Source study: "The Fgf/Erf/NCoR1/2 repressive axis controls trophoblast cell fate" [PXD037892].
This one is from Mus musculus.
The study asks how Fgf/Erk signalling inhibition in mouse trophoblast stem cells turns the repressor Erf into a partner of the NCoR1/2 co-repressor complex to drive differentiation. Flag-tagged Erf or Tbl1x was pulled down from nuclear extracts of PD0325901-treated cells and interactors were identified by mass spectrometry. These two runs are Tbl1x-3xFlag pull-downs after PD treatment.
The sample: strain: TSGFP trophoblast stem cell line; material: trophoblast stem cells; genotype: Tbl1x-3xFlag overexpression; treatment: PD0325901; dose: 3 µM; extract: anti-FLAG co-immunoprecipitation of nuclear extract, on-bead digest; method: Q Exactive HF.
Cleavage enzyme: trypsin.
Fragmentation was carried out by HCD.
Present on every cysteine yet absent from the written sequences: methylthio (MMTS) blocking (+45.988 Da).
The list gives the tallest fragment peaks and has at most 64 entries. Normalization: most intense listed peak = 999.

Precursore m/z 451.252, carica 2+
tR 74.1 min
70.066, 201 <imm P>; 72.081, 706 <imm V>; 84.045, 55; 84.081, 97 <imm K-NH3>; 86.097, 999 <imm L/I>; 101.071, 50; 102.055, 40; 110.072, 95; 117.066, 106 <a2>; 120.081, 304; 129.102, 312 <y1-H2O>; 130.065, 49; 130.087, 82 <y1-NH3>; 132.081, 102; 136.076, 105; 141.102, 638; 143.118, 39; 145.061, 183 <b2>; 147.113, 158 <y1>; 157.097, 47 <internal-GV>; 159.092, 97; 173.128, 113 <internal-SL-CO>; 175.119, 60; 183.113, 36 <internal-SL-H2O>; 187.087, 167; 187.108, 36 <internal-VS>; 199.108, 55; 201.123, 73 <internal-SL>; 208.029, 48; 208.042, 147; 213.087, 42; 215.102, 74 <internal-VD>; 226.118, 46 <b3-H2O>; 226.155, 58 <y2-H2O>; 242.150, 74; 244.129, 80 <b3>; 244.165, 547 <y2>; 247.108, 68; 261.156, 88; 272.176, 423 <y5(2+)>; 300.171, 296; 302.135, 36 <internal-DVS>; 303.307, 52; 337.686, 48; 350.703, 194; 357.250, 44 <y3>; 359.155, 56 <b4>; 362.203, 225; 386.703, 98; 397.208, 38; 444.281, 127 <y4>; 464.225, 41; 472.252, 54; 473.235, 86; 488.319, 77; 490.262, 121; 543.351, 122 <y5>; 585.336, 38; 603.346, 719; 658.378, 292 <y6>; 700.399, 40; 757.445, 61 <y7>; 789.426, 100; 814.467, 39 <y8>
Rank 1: SGVDVSLPK
ID confidence: near certain, 99%
Chemical formula: C39H68N10O14; Monoisotopic mass: 900.4916 Da; Explained intensity: 53%; Backbone bonds with an ion: 8 of 8; Precursor neutral mass: 900.489 Da; Order not fixed by the main ion series: none